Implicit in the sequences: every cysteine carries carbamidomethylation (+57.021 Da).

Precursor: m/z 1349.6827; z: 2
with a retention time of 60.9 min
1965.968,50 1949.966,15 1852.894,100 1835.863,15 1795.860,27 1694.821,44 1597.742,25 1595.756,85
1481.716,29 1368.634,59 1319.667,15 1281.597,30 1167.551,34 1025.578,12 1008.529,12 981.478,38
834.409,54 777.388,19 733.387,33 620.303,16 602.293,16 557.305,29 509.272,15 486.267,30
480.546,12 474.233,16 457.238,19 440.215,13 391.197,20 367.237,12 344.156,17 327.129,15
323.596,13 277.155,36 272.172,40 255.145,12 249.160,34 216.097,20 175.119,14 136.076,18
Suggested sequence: unidentified
Neutral mass: 2697.351 Da

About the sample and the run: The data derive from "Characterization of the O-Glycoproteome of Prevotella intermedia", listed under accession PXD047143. Taxon: Prevotella intermedia ATCC 25611 = DSM 20706. Sample conditions: strain: ATCC 25611. The proteins underwent trypsin digestion. Which instrument? Orbitrap Fusion Lumos.